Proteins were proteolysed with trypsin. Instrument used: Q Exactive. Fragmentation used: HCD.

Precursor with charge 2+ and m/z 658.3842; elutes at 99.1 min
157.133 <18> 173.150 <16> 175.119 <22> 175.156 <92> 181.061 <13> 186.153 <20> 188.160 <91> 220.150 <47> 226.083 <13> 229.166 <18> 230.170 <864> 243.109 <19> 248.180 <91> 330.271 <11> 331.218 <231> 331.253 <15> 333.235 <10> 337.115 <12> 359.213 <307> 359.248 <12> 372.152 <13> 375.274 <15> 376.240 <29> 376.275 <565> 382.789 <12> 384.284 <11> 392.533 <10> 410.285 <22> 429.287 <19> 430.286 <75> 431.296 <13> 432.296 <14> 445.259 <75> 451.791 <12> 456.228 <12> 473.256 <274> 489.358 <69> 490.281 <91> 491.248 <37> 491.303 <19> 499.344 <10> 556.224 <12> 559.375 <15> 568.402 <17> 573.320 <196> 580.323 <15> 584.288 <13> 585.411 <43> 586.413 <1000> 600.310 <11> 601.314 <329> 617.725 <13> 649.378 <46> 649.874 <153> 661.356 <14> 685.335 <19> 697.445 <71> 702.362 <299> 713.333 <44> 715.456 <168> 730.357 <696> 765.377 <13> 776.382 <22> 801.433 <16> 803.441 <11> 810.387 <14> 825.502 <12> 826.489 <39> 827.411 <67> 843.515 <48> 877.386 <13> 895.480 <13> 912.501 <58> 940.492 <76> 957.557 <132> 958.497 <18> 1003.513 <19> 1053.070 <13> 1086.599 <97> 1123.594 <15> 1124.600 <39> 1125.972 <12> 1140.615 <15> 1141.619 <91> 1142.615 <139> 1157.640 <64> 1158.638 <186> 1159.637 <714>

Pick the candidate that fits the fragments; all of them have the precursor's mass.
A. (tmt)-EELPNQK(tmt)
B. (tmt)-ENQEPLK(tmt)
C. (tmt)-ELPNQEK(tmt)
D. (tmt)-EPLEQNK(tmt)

Best fit: B
For the b and y ions, the match counts are 4 for A, 12 for B, 4 for C and 4 for D.

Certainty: 99%
What each peak is: 376.275: y1 +K(tmt), 489.358: y2 +L, 586.413: y3 +P, 715.456: y4 +E, 843.515: y5 +Q, 957.557: y6 +N, 359.213: b1 +(tmt)-E, 473.256: b2 +N, 601.314: b3 +Q, 730.357: b4 +E, 827.411: b5 +P, 940.492: b6 +L, 359.248: y1-NH3, 568.402: y3-H2O, 697.445: y4-H2O, 825.502: y5-H2O, 826.489: y5-NH3, 456.228: b2-NH3, 584.288: b3-NH3, 713.333: b4-NH3, 810.387: b5-NH3, 331.218: a1, 445.259: a2, 573.320: a3, 702.362: a4, 912.501: a6, 649.378: precursor-H2O^2, 649.874: precursor-NH3^2, 243.109: NQ internal, 372.152: NQE internal, 230.170: cleaved tag